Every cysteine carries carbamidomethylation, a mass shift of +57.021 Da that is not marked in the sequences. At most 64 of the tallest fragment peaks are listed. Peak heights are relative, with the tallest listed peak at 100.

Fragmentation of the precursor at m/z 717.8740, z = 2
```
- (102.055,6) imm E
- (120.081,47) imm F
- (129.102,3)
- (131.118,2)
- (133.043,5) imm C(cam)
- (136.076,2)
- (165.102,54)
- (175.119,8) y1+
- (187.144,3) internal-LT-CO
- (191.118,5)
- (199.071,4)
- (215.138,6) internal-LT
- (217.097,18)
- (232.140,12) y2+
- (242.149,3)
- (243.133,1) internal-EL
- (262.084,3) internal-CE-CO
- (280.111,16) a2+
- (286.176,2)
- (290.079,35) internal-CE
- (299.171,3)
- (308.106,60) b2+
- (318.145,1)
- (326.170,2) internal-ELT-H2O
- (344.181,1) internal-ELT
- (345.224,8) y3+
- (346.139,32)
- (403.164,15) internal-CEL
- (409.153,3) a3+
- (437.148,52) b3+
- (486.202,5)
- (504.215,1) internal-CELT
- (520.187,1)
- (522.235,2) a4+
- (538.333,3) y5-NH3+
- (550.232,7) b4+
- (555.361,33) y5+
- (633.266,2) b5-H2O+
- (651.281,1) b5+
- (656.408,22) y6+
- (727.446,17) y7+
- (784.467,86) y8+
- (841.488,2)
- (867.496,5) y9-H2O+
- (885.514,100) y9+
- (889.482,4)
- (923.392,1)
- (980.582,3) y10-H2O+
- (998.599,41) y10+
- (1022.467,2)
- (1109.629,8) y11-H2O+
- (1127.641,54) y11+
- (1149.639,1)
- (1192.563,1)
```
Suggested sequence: FCELTGATPILGR
Est. probability: 0.99
Molecular formula: C63H103N17O19S; Cleavages seen: 10 of 12; Stretches of unproven order: F1-C2, P9-I10

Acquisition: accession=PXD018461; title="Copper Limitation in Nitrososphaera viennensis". The sample was sourced from Nitrososphaera viennensis EN76. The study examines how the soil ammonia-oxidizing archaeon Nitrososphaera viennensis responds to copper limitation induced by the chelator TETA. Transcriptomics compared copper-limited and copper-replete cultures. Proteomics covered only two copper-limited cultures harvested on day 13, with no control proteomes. Sample conditions: strain: EN76; material: cells; treatment: copper limitation (TETA chelator); time: 13 days; extract: TRIzol protein extract. The digest was prepared with trypsin. The instrument was Q Exactive Plus. Note that fragments of known charge are reported as if singly charged.